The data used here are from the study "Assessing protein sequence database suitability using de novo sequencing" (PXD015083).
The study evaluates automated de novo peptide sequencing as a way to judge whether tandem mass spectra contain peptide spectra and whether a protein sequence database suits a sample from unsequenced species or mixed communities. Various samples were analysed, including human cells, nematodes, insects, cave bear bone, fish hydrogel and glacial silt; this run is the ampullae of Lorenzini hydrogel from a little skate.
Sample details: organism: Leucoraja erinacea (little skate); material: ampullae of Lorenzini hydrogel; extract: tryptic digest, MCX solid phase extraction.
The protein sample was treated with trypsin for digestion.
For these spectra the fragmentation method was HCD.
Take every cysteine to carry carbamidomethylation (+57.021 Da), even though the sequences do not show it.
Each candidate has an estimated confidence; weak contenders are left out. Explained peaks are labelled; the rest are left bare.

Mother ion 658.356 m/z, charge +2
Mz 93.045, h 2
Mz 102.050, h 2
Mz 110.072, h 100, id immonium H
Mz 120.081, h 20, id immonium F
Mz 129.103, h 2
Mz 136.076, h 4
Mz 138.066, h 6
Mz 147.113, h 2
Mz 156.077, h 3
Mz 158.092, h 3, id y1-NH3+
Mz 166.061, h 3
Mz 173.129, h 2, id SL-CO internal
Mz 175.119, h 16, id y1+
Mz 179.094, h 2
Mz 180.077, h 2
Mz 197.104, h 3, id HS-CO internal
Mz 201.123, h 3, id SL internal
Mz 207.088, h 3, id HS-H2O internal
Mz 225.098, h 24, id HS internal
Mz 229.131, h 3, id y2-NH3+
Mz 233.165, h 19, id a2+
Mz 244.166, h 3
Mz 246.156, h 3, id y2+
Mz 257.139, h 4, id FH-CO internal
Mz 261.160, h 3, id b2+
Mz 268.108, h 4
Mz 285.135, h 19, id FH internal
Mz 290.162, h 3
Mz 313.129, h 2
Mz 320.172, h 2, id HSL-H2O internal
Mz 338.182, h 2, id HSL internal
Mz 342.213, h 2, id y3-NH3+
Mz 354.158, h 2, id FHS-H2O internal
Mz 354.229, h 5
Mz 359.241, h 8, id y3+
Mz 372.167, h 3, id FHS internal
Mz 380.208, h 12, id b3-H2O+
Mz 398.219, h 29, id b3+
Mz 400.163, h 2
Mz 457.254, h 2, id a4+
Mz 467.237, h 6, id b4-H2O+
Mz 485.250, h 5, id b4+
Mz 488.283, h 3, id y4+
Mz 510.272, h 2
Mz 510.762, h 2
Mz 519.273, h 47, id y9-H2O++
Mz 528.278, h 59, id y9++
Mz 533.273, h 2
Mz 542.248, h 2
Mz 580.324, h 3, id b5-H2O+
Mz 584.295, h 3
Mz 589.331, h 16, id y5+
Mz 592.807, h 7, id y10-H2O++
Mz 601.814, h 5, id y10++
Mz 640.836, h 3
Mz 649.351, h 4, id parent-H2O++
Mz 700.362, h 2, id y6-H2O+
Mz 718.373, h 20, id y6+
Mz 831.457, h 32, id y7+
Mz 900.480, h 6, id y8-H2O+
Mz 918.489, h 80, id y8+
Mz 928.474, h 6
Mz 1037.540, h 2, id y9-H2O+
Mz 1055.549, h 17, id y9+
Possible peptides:
1. LFHSLETELAR	99%
Modifications: none
Explained intensity: 90%
Cleavages seen: 10 of 10
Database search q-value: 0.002
Cleavage: one end was not made by the enzyme
Stretches of unproven order: none